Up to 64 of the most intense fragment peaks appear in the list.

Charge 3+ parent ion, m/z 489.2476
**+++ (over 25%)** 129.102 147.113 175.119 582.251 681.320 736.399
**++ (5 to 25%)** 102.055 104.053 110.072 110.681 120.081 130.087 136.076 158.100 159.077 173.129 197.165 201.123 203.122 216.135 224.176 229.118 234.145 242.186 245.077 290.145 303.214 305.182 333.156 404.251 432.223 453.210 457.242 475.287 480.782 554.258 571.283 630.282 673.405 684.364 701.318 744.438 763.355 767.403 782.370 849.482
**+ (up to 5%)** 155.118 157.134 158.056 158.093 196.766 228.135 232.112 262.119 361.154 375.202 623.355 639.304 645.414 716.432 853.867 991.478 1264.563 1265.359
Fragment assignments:
175.12  y1 +R
290.15  y2 +D
453.21  y3 +Y
582.25  y4 +E
681.32  y5 +V
782.37  y6 +T
457.24  b4
571.28  b5 +N
684.36  b6 +L
158.09  y1-NH3
991.48  y8-H2O
554.26  b5-NH3
767.40  b7-H2O
102.06  imm(E)
136.08  imm(Y)
Candidate peptides:
#1 KQAENLTVEYDR (very strong, 99%)
Precursor error: +0.1 ppm
Explained intensity: 32%
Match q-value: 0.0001
From protein: Endoplasmic reticulum transmembrane protein (bcap31, A0A8P4G088)
Residues: 214-225
Taxon: Dicentrarchus labrax
Stretches of unproven order: K1-E4

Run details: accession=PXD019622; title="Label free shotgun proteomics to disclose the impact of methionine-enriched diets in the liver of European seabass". Sample species: Dicentrarchus labrax. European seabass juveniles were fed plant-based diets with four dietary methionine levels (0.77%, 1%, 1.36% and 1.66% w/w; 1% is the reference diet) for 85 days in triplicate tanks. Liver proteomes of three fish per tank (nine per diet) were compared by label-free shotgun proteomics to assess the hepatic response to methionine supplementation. Digestion: trypsin. Spectra were acquired on Q Exactive.